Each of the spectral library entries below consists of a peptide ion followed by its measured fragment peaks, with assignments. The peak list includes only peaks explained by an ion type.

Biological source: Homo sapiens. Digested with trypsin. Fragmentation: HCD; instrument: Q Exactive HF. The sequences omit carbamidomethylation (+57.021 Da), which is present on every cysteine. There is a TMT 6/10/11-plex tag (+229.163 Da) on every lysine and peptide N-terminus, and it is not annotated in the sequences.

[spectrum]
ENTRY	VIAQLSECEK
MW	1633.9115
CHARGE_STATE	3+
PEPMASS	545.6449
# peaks
#1 133.043   157 [Imm-C(cam)]
#2 183.113   42 [int(LS-H2O)]
#3 189.087   71 [int(SE-CO)]
#4 199.071   91 [int(SE-H2O)]
#5 200.103   41 [int(AQ)]
#6 201.123   41 [int(LS)]
#7 217.082   61 [int(SE)]
#8 230.170   884 [intact tag]
#9 262.086   46 [int(EC-CO)]
#10 272.070   51 [int(EC-H2O)]
#11 290.080   40 [int(EC)]
#12 301.244   215 [a1]
#13 329.238   518 [b1]
#14 333.178   36 [y3++]
#15 376.276   628 [y1]
#16 414.327   59 [a2]
#17 442.323   666 [b2]
#18 485.365   75 [a3]
#19 487.308   164 [y2-H2O]
#20 505.318   446 [y2]
#21 513.360   921 [b3]
#22 613.423   205 [a4]
#23 641.418   999 [b4]
#24 665.349   388 [y3]
#25 754.502   101 [b5]
#26 776.380   86 [y4-H2O]
#27 794.391   118 [y4]
#28 823.525   50 [b6-H2O]
#29 841.535   42 [b6]
#30 863.413   34 [y5-H2O]
#31 881.423   164 [y5]
Match probability: 99%